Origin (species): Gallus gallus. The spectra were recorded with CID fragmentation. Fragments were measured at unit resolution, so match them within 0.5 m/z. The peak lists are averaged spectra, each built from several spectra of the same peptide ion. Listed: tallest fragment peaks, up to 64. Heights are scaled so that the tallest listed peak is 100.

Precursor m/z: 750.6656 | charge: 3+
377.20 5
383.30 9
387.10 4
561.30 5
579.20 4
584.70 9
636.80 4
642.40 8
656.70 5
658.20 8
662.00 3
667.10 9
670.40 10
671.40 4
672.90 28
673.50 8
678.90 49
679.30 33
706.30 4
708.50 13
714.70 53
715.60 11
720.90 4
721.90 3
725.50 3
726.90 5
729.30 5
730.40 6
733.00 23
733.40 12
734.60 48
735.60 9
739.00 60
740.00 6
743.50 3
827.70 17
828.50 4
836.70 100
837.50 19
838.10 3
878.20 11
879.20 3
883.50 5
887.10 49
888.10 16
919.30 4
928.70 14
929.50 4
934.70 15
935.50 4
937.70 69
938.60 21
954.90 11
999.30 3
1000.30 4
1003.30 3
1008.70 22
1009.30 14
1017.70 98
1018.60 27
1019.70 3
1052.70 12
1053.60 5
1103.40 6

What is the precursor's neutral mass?
Computed: 2248.975 Da. Method: (m/z − 1.00728) × 3.

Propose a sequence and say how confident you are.
1) SEC[Carbamidomethyl]TTWGNFHFHTFDHVK, 0.99

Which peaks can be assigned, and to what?
377.20 [b3+], 383.30 [y3+], 579.20 [b5+], 584.70 [y9++], 658.20 [y10++], 678.90 [y16+++], 714.70 [y11++], 743.50 [y12++], 836.70 [y13++], 883.50 [y7+], 887.10 [y14++], 919.30 [b8-NH3+], 934.70 [b15++], 937.70 [y15++], 1008.70 [y16-H2O++], 1017.70 [y16++], 1052.70 [b17++]

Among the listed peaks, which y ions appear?
y3, y7, y9, y10, y11, y12, y13, y14, y15 and y16.

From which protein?
Mucin-5B (MUC5B, Q98UI9), residues 36 to 53.